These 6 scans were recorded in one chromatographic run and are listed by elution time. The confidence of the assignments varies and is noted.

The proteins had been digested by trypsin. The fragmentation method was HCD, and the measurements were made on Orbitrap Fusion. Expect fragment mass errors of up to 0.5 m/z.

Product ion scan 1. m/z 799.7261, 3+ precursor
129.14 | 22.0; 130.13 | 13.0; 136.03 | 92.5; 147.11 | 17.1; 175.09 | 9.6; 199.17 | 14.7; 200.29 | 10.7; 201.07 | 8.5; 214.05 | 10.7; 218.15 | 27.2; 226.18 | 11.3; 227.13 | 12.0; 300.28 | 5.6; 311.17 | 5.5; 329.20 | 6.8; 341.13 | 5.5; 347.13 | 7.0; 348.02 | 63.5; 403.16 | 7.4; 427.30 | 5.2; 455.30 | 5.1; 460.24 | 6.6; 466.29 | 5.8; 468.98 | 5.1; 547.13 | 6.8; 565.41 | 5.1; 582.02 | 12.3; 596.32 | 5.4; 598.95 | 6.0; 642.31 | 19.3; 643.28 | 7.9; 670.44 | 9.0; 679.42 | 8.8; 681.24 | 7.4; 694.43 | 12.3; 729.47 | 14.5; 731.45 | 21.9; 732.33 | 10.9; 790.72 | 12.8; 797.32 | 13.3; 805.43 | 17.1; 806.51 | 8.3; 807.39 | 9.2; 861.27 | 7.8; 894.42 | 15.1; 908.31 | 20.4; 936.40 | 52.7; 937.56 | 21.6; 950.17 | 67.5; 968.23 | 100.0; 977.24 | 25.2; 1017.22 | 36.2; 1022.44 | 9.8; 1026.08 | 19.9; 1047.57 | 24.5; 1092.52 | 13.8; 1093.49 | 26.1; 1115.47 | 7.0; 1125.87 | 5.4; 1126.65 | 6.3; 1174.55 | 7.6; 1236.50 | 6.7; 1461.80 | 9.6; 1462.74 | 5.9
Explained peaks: 147.11 (y1+) | 218.15 (y2+) | 347.13 (y3+) | 460.24 (y4+) | 797.32 (y7+) | 894.42 (y8+) | 1236.50 (y11+) | 1461.80 (y13+) | 731.45 (y13++) | 1092.52 (y19++) | 214.05 (b2+) | 311.17 (b3+) | 642.31 (b6+) | 805.43 (b7+) | 403.16 (b7++) | 936.40 (b8+) | 1026.08 (b18++) | 129.14 (y1-H2O+) | 329.20 (y3-H2O+) | 1017.22 (b18-H2O++) | 136.03 (imm. Y) | 643.28 (b6+ isotope) | 806.51 (b7+ isotope) | 937.56 (b8+ isotope) | 1462.74 (y13+ isotope)
Leading candidate: GRPVTMYMPKDQVD(-h2o)SYSLEAK 0.75; or GRPVTMYMPKD(-h2o)QVDSYSLEAK 0.10

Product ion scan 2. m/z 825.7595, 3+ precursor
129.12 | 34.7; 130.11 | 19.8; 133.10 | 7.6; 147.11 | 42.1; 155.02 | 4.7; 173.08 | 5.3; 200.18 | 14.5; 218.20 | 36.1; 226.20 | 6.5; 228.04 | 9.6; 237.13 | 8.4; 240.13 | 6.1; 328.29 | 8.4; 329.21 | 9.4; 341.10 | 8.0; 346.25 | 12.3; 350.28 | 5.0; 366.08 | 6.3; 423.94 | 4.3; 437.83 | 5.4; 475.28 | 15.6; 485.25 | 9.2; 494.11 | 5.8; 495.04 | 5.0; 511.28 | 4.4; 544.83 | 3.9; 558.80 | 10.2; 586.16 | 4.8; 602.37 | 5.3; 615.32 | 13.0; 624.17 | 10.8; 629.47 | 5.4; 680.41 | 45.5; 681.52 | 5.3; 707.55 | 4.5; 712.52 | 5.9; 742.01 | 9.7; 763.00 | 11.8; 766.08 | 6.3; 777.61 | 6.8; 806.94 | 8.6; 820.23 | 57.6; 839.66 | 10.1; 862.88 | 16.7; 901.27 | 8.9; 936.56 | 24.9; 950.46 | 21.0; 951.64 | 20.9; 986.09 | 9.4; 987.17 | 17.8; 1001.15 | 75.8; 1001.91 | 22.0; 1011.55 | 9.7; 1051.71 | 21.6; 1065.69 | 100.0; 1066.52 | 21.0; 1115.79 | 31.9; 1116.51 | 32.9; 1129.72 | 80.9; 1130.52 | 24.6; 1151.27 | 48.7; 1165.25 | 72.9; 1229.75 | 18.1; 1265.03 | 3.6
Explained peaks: 147.11 (y1+) | 218.20 (y2+) | 346.25 (y3+) | 475.28 (y4+) | 624.17 (y10++) | 680.41 (y11++) | 901.27 (y15++) | 763.00 (y20+++) | 437.83 (b8++) | 1116.51 (b10+) | 558.80 (b10++) | 1229.75 (b11+) | 742.01 (b13++) | 862.88 (b15++) | 936.56 (b16++) | 1001.15 (b17++) | 1065.69 (b18++) | 1129.72 (b19++) | 1165.25 (b20++) | 129.12 (y1-H2O+) | 200.18 (y2-H2O+) | 328.29 (y3-H2O+) | 329.21 (y3-NH3+)
Leading candidate: (ac)-FGGNEKQALELPRELFEEQAK 0.30

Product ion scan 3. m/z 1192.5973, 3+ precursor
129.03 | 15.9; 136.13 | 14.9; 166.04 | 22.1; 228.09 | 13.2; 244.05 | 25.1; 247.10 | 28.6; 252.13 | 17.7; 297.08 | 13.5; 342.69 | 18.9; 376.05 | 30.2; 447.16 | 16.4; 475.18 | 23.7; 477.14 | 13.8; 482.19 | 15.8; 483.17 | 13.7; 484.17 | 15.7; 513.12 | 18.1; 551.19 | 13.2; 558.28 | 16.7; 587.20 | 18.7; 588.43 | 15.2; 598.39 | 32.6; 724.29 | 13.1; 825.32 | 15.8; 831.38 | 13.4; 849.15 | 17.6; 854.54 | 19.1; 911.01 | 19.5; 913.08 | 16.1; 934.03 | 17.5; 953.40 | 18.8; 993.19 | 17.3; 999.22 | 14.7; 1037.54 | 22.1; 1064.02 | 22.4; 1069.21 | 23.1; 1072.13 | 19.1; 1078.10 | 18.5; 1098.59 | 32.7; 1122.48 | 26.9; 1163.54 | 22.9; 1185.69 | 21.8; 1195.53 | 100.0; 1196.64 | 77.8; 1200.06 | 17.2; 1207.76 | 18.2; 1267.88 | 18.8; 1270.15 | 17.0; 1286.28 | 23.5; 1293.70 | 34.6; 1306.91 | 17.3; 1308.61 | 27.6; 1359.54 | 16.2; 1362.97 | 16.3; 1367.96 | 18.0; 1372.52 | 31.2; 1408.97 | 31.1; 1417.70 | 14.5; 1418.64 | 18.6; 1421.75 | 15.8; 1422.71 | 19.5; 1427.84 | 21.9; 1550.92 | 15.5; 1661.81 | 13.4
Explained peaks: 244.05 (y2+) | 587.20 (y5+) | 724.29 (y6+) | 1098.59 (y10+) | 1195.53 (y11+) | 598.39 (y11++) | 1308.61 (y12+) | 1421.75 (y13+) | 1270.15 (y24++) | 1362.97 (y26++) | 1550.92 (y29++) | 247.10 (b2+) | 376.05 (b3+) | 475.18 (b4+) | 1037.54 (b9+) | 129.03 (y1-H2O+) | 1661.81 (y16-NH3+) | 558.28 (b5-H2O+) | 447.16 (a4+) | 136.13 (imm. Y) | 1196.64 (y11+ isotope)
Leading candidate: VM(ox)EVTFQGEYPATLVSQGAEIIPSGTEHPVFPK at M+1 0.85; or VM(ox)EVTFQGEYPATLVSQ(deam)GAEIIPSGTEHPVFPK 0.05

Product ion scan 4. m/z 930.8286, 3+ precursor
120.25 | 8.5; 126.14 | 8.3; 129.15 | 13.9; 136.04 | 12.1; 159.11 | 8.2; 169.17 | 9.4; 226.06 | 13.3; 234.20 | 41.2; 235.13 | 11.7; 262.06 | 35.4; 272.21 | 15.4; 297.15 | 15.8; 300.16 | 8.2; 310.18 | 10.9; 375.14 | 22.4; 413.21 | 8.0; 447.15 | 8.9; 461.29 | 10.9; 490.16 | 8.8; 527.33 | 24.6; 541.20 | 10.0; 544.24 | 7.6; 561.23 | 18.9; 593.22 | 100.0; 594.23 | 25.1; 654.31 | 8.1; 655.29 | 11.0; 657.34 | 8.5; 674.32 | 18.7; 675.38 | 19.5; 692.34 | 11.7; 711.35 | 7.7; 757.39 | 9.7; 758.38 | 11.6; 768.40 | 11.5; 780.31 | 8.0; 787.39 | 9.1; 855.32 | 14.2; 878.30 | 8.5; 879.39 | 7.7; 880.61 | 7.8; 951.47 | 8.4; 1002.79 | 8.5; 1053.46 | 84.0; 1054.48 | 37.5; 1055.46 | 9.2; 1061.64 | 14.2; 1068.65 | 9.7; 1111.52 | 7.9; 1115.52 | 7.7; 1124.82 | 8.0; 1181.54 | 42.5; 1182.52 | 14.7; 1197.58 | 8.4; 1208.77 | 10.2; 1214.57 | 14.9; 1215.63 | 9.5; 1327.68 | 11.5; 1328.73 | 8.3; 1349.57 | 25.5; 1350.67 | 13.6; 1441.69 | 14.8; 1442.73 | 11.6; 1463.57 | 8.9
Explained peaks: 310.18 (y2+) | 593.22 (y5+) | 297.15 (y5++) | 692.34 (y6+) | 855.32 (y7+) | 1053.46 (y9+) | 527.33 (y9++) | 1181.54 (y11+) | 1349.57 (y13+) | 675.38 (y13++) | 1463.57 (y14+) | 1002.79 (y18++) | 1115.52 (y20++) | 1208.77 (y22++) | 262.06 (b2+) | 375.14 (b3+) | 490.16 (b4+) | 561.23 (b5+) | 674.32 (b6+) | 787.39 (b7+) | 1214.57 (b10+) | 1327.68 (b11+) | 1441.69 (b12+) | 544.24 (b5-NH3+) | 657.34 (b6-NH3+) | 1197.58 (b10-NH3+) | 234.20 (a2+) | 136.04 (imm. Y) | 594.23 (y5+ isotope) | 1054.48 (y9+ isotope) | 1182.52 (y11+ isotope) | 1215.63 (b10+ isotope) | 1328.73 (b11+ isotope) | 1350.67 (y13+ isotope) | 1442.73 (b12+ isotope)
Leading candidate: NFIDAIIKEK(ac)INPAGAPTYVPGEYK 0.85

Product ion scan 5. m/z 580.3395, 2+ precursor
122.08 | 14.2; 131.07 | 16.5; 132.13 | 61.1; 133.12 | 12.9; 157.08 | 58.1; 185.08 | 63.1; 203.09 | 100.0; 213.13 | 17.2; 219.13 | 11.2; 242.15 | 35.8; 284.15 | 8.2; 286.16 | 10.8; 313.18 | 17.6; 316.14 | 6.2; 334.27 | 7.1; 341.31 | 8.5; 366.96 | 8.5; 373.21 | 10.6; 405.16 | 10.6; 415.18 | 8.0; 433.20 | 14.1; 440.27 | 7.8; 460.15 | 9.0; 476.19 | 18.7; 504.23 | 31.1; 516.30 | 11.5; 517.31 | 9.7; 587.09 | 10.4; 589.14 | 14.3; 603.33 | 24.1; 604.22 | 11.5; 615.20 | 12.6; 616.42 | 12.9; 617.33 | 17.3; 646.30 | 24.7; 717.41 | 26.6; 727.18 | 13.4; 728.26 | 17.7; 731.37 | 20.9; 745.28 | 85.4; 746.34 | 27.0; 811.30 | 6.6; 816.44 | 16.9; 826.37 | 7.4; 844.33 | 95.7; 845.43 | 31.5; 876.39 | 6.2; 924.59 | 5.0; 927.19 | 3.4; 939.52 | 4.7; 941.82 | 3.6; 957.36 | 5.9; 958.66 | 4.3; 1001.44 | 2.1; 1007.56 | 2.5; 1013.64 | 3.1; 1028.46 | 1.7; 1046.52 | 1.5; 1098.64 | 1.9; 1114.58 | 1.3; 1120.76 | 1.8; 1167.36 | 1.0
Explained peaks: 132.13 (y1+) | 203.09 (y2+) | 316.14 (y3+) | 415.18 (y4+) | 1046.52 (y10+) | 242.15 (b2+) | 313.18 (b3+) | 460.15 (b4+) | 589.14 (b5+) | 646.30 (b6+) | 745.28 (b7+) | 844.33 (b8+) | 185.08 (y2-H2O+) | 728.26 (b7-NH3+) | 826.37 (b8-H2O+) | 939.52 (b9-H2O+) | 816.44 (a8+) | 746.34 (b7+ isotope) | 845.43 (b8+ isotope)
Leading candidate: LQAFEGVVIAI 0.99

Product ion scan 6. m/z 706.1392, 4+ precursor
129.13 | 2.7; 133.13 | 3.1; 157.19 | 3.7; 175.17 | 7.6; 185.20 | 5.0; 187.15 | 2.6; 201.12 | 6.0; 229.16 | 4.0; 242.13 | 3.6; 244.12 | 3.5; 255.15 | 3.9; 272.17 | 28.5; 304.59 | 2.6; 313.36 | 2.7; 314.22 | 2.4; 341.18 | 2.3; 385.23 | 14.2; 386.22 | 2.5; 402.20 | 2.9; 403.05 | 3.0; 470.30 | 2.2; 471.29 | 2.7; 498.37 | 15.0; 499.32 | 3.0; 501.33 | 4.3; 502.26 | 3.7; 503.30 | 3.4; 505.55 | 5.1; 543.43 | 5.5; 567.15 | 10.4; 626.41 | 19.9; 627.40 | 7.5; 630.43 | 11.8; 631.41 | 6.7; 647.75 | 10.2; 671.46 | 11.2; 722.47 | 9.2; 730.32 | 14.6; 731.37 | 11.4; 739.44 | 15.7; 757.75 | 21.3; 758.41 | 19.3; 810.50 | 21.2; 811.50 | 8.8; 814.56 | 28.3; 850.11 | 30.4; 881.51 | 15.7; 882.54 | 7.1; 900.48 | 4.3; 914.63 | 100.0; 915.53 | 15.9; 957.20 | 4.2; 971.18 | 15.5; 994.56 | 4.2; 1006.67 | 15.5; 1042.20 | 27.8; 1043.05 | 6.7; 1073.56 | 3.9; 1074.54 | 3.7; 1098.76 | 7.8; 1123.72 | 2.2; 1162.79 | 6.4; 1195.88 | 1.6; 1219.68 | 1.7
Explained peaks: no assignments
Leading candidate: no confident match